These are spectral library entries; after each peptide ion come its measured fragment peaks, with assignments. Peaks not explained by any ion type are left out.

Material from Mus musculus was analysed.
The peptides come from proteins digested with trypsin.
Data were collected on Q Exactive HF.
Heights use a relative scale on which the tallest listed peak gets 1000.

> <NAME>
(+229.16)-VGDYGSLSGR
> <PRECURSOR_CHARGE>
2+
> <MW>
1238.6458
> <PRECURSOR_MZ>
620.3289
| mass/charge | Intensity | assignment |
| ----- | ----- | ----- |
| 136.076 | 292 | Y immonium |
| 157.108 | 32 | y1-H2O |
| 158.092 | 266 | y1-NH3 |
| 175.119 | 501 | y1 |
| 215.114 | 50 | y2-NH3 |
| 230.170 | 1000 | tag ion |
| 232.140 | 33 | y2 |
| 290.113 | 28 | YGS-H2O internal |
| 301.243 | 133 | a1 |
| 302.146 | 69 | y3-NH3 |
| 308.123 | 42 | YGS internal |
| 319.171 | 34 | y3 |
| 329.238 | 74 | b1 |
| 336.119 | 10 | GDY internal |
| 386.260 | 43 | b2 |
| 501.286 | 300 | b3 |
| 519.288 | 13 | y5 |
| 576.309 | 45 | y6 |
| 664.350 | 32 | b4 |
| 721.370 | 143 | b5 |
| 722.346 | 22 | y7-NH3 |
| 739.373 | 409 | y7 |
| 780.408 | 120 | a6 |
| 790.392 | 67 | b6-H2O |
| 808.402 | 191 | b6 |
| 854.397 | 11 | y8 |
| 893.491 | 30 | a7 |
| 911.422 | 92 | y9 |
| 921.487 | 12 | b7 |
Reliability: high, 99%

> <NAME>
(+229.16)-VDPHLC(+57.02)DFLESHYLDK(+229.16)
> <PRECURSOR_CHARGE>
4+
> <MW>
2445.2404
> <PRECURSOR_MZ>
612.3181
| mass/charge | Intensity | assignment |
| ----- | ----- | ----- |
| 120.081 | 74 | F immonium |
| 133.043 | 14 | C(cam) immonium |
| 136.076 | 89 | Y immonium |
| 197.104 | 47 | SH-CO internal |
| 207.088 | 15 | SH-H2O internal |
| 207.124 | 83 | PH-CO internal |
| 223.156 | 40 | HL-CO internal |
| 225.098 | 65 | SH internal |
| 230.170 | 371 | tag ion |
| 233.165 | 26 | FL-CO internal |
| 235.108 | 16 | DF-CO internal |
| 235.119 | 320 | PH internal |
| 243.134 | 15 | LE internal |
| 251.150 | 40 | HL internal |
| 261.160 | 15 | FL internal |
| 263.103 | 21 | DF internal |
| 273.135 | 31 | HY-CO internal |
| 274.122 | 25 | LC(+57.02) internal |
| 276.065 | 100 | C(+57.02)D internal |
| 301.130 | 34 | HY internal |
| 301.244 | 101 | a1 |
| 329.239 | 143 | b1 |
| 336.130 | 17 | ESH-H2O internal |
| 339.692 | 64 | b4^2 |
| 348.203 | 28 | PHL internal |
| 354.141 | 15 | ESH internal |
| 376.187 | 11 | DFL internal |
| 376.276 | 331 | y1 |
| 388.162 | 31 | SHY internal |
| 389.149 | 57 | LC(+57.02)D internal |
| 396.234 | 15 | b5^2 |
| 423.133 | 99 | C(+57.02)DF internal |
| 444.266 | 1000 | b2 |
| 452.759 | 17 | y5^2 |
| 491.303 | 188 | y2 |
| 526.208 | 20 | HLC(+57.02)D internal |
| 533.764 | 83 | b7^2 |
| 536.218 | 23 | LC(+57.02)DF internal |
| 541.319 | 115 | b3 |
| 604.388 | 217 | y3 |
| 607.298 | 28 | b8^2 |
| 623.261 | 78 | PHLC(+57.02)D internal |
| 650.383 | 23 | a4 |
| 678.377 | 52 | b4 |
| 767.450 | 179 | y4 |
| 770.330 | 37 | PHLC(+57.02)DF internal |
| 791.462 | 12 | b5 |
| 904.510 | 30 | y5 |
| 991.541 | 30 | y6 |
| 1120.584 | 13 | y7 |
Reliability: high, 99%